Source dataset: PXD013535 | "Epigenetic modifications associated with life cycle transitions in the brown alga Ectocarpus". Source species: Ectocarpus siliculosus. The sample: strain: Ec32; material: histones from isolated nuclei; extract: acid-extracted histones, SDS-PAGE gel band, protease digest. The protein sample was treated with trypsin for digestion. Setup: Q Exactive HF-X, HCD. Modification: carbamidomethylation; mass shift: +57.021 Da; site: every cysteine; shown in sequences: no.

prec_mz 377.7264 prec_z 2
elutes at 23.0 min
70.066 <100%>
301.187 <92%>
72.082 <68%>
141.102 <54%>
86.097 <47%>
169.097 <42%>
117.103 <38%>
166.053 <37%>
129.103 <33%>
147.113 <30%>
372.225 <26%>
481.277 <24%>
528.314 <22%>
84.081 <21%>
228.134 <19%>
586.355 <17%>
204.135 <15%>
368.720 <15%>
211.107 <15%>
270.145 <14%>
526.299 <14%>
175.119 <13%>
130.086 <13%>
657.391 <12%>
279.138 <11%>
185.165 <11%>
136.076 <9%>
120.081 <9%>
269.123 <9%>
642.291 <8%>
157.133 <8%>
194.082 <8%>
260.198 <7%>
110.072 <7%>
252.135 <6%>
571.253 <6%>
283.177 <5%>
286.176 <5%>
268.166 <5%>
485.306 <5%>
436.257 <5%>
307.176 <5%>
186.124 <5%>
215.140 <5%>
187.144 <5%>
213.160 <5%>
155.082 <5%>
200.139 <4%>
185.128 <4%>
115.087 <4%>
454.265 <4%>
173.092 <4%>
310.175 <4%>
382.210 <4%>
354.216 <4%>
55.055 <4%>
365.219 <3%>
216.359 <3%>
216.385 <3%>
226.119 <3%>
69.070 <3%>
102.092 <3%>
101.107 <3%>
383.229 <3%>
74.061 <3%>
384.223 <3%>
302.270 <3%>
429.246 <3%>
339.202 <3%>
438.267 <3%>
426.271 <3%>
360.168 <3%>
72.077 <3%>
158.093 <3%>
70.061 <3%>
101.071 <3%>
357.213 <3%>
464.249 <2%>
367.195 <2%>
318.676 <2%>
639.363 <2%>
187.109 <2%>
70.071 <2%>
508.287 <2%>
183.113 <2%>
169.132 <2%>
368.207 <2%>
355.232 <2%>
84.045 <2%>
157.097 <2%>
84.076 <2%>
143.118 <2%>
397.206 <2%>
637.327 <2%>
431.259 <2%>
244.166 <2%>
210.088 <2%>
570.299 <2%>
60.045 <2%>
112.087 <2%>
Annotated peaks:
* 70.066 = imm. P
* 301.187 = y3
* 141.102 = a2
* 86.097 = imm. L/I
* 169.097 = b2
* 129.103 = y1-H2O
* 147.113 = y1
* 372.225 = y4
* 84.081 = imm. K-NH3
* 586.355 = y6
* 204.135 = y2
* 368.720 = parent-H2O^2
* 270.145 = b3
* 130.086 = y1-NH3
* 657.391 = y7
* 157.133 = IA-CO internal
* 252.135 = b3-H2O
* 283.177 = y3-H2O
* 286.176 = ATI internal
* 268.166 = ATI-H2O internal
* 485.306 = y5
* 436.257 = b5-H2O
* 186.124 = y2-H2O
* 215.140 = TI internal
* 187.144 = TI-CO internal
* 155.082 = PG internal
* 185.128 = IA internal
* 454.265 = b5
* 173.092 = AT internal
* 354.216 = y4-H2O
* 365.219 = b4-H2O
* 226.119 = APG internal
* 101.107 = imm. K
* 383.229 = b4
* 74.061 = imm. T
* 339.202 = IAPG internal
* 426.271 = a5
* 357.213 = ATIA internal
* 187.109 = y2-NH3
* 355.232 = a4
Interpretation: PATIAPGK
ID confidence: confident, 99%
PTMs: none
Monoisotopic mass: 753.4385 Da
Mass error: -0.3 ppm
Share of listed intensity explained: 59%
Cleavages seen: 7 of 7
Species: Ectocarpus siliculosus
Order not shown by the fragments: none